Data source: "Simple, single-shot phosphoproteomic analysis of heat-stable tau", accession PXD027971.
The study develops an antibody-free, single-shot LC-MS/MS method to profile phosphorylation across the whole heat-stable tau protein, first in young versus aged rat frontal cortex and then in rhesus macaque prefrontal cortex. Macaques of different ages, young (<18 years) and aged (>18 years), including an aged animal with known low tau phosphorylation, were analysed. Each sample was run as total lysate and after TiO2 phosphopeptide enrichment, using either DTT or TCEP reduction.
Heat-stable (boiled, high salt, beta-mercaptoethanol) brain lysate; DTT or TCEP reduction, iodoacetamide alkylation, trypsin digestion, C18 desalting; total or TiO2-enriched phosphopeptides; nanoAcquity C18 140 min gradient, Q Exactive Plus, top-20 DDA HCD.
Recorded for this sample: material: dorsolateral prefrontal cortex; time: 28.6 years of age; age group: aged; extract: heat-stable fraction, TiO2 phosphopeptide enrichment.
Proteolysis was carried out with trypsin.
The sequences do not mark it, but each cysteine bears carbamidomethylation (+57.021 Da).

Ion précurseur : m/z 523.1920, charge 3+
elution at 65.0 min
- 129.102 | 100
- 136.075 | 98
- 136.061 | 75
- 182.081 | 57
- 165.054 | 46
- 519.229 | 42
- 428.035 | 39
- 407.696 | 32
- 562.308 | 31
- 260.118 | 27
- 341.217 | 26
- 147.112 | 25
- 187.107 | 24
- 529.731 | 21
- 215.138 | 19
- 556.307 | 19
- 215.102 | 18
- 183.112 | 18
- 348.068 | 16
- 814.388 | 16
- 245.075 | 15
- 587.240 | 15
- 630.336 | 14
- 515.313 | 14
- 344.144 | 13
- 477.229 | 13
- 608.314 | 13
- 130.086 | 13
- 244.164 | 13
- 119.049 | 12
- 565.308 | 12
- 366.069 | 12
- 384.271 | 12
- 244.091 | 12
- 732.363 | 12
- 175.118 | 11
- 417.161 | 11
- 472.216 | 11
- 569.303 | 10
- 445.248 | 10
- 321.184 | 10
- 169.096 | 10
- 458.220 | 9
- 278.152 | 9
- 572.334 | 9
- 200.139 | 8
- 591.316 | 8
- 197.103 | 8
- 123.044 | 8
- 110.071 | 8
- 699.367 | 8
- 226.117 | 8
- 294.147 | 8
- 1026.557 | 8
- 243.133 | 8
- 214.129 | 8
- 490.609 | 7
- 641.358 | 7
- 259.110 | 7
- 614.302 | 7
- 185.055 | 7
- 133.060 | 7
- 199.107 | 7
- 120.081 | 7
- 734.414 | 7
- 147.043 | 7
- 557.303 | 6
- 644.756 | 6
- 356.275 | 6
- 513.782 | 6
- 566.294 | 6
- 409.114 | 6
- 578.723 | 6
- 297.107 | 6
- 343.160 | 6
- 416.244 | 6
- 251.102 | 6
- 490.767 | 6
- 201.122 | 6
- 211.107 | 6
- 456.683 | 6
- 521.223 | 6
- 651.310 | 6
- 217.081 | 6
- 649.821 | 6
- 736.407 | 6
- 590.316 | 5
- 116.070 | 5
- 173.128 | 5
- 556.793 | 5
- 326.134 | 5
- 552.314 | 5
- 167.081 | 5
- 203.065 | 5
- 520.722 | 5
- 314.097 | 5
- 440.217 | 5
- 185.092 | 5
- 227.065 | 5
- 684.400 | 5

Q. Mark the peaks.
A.
- 182.081: y(1) +Y
- 297.107: y(2) +D
- 384.271: b(3) +RKV
- 515.313: b(4) +M
- 630.336: b(5) +D
- 456.683: b(7)²⁺ +S(ph)D
- 578.723: b(9)²⁺ +ED
- 699.367: b(6)-H3PO4
- 814.388: b(7)-H3PO4
- 407.696: b(7)-H3PO4²⁺
- 472.216: b(8)-H3PO4²⁺
- 529.731: b(9)-H3PO4²⁺
- 587.240: b(10)-H3PO4²⁺
- 644.756: b(11)-H3PO4²⁺
- 356.275: a(3)
- 136.075: immonium Y

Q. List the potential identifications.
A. RKVMDS(ph)DEDDDY
P(correct): 99%
Competing matches: none in contention

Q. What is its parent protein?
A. Programmed cell death protein 5 (PDCD5, F6S8R2, Macaca mulatta), residues 114 to 125; number of other genes with the same peptide: 2.

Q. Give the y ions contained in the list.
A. y1 and y2.

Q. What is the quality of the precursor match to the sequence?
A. The m/z calculates to 523.1921, so the error is -0.2 ppm.

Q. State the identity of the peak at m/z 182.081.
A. What appears at m/z 182.081 is y(1), namely the last residue (Y), charge 1+.